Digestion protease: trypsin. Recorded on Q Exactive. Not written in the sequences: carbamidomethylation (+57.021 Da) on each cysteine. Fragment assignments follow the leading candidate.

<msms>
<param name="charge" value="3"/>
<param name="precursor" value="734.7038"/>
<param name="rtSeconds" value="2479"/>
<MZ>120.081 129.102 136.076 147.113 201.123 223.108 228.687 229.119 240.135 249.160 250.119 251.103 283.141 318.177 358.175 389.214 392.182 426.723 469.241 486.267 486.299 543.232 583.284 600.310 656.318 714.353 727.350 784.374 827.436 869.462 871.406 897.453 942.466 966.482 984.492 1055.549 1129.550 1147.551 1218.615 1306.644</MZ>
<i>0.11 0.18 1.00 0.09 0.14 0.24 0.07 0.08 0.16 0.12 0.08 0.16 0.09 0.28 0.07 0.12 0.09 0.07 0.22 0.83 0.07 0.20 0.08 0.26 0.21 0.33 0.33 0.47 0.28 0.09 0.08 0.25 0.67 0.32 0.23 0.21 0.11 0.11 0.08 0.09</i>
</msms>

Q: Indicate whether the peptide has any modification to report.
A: No modification to report.

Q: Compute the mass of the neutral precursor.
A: 2201.090 Da, found by subtracting 1.00728 from the m/z and multiplying the difference by 3.

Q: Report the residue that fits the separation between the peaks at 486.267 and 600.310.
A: The interval measures 114.043 and matches asparagine (N), residue mass 114.043.

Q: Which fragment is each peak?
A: 147.113 is y1 +K, 318.177 is y3 +GN, 389.214 is y4 +A, 486.267 is y5 +P, 600.310 is y6 +N, 714.353 is y7 +N, 827.436 is y8 +L, 942.466 is y9 +D, 1055.549 is y10 +L, 1218.615 is y11 +Y, 543.232 is b6, 656.318 is b7 +L, 727.350 is b8 +A, 784.374 is b9 +G, 897.453 is b10 +L, 984.492 is b11 +S, 1147.551 is b12 +Y, 129.102 is y1-H2O, 469.241 is y5-NH3, 583.284 is y6-NH3, 966.482 is b11-H2O, 1129.550 is b12-H2O, 869.462 is a10, 201.123 is LS internal, 223.108 is SY-CO internal, 229.119 is LD internal, 251.103 is SY internal, 283.141 is NPA internal, 392.182 is YLD internal, 120.081 is F immonium, 136.076 is Y immonium

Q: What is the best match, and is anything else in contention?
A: GGHSGFLAGLSYLDLNNPAGNK
Posterior probability: 99%

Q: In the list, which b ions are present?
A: b6, b7, b8, b9, b10, b11 and b12.